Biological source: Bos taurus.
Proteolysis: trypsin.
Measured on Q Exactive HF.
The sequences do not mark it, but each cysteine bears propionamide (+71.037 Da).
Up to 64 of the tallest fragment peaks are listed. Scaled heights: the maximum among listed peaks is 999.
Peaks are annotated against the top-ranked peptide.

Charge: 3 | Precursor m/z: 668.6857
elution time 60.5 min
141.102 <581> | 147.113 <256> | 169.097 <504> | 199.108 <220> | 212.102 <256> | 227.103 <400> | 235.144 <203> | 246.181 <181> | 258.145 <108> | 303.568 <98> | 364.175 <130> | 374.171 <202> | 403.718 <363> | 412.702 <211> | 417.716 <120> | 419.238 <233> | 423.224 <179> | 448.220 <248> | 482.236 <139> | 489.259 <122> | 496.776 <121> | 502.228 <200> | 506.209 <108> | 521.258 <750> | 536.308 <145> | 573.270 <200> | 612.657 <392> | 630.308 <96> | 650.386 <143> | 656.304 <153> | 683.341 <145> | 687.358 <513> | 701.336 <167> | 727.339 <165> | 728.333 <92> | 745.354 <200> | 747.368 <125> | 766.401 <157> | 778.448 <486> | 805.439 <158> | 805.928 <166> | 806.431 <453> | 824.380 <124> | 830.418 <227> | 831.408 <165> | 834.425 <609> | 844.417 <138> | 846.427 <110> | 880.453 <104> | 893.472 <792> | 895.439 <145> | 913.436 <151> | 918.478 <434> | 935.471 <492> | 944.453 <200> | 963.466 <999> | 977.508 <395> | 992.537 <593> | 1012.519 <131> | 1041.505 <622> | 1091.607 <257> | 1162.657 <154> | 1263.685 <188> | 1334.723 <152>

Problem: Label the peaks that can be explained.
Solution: y1+ at 147.113 | y2+ at 246.181 | y5+ at 650.386 | y7+ at 778.448 | y8+ at 893.472 | y9+ at 992.537 | y9++ at 496.776 | y10+ at 1091.607 | y11+ at 1162.657 | y12+ at 1263.685 | y13+ at 1334.723 | y15++ at 805.439 | y17++ at 918.478 | y17+++ at 612.657 | b2+ at 169.097 | b9+ at 913.436 | b10+ at 1012.519 | b8-H2O+ at 824.380 | b9-H2O+ at 895.439 | a2+ at 141.102 | int(PEF) at 374.171 | int(FQAT) at 448.220 | int(PEFQ) at 502.228 | int(PEFQA) at 573.270

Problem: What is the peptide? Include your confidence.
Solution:
#1 PAPEFQATAVVDGAFKEVK (prob. 0.99)